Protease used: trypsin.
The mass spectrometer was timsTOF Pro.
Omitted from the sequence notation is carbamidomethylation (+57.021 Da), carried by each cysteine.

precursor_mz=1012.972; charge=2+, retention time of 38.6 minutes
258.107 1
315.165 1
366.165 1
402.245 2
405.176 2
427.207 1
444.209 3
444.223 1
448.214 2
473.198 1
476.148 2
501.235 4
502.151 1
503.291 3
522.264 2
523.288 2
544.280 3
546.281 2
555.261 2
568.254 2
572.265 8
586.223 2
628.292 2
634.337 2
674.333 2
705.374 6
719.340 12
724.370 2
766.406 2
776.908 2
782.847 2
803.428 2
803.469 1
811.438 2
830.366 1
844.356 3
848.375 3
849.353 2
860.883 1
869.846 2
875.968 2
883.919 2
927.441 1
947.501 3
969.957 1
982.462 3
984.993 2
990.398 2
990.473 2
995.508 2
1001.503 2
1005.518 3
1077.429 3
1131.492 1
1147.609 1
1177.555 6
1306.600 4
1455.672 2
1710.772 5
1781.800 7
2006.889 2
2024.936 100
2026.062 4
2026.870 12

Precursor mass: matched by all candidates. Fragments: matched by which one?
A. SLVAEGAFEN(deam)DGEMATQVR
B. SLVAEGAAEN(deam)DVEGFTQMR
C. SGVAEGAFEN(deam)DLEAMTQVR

The answer is C. b and y ions with a match: 3 for A, 0 for B and 15 for C.

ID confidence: very likely
Marked peaks: precursor (2024.94) | b8 (719.34) | b7 (572.27) | y16 (1781.80) | y6 (705.37) | y10 (1177.56) | y15 (1710.77) | y11 (1306.60) | b6 (501.24) | y4 (503.29) | b5 (444.21) | b9 (848.38) | y8 (947.50) | y5 (634.34) | y3 (402.25) | internal EGAF (405.18) | y14-NH3(2+) (782.85) | b4 (315.17) | internal AEG (258.11) | b9-H2O (830.37)